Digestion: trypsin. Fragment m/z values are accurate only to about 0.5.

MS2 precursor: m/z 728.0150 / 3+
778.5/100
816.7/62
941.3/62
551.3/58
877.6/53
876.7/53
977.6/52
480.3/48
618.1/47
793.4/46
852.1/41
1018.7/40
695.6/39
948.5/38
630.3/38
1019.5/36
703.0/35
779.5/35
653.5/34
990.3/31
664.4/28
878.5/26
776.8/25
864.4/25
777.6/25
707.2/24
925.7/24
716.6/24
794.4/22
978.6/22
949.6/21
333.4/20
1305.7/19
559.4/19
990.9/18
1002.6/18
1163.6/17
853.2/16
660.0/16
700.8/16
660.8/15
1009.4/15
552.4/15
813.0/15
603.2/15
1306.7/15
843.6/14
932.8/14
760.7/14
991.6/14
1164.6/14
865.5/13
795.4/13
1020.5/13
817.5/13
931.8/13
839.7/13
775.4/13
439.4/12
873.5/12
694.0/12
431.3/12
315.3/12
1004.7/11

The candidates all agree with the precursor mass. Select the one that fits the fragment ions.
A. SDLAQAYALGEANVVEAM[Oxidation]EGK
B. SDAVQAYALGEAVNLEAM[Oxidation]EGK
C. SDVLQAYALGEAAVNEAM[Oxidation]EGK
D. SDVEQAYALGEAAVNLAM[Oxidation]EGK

Answer: D, SDVEQAYALGEAAVNLAM[Oxidation]EGK. Tally of matched b and y ions: 7 for A, 5 for B, 10 for C and 24 for D.

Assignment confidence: 99%
Identified fragments: {"778.5": "y7+", "816.7": "b16++", "941.3": "y18++", "551.3": "y5+", "877.6": "y8+", "876.7": "y17++", "977.6": "b9+", "480.3": "y4+", "618.1": "b12++", "793.4": "b7+", "852.1": "b17++", "1018.7": "b20++", "695.6": "y14++", "948.5": "y9+", "630.3": "b6+", "703.0": "b14++", "779.5": "y7+ isotope", "653.5": "b13++", "990.3": "b19++", "664.4": "y6+", "878.5": "y8+ isotope", "776.8": "y15++", "864.4": "b8+", "925.7": "b18++", "794.4": "b7+ isotope", "978.6": "b9+ isotope", "949.6": "y9+ isotope", "1305.7": "b13+", "559.4": "b5+", "1163.6": "b11+", "660.0": "y13++", "552.4": "y5+ isotope", "603.2": "y12++", "1306.7": "b13+ isotope", "1164.6": "b11+ isotope", "865.5": "b8+ isotope", "775.4": "b7-H2O+", "439.4": "y8++", "694.0": "b14-H2O++", "431.3": "b4+"}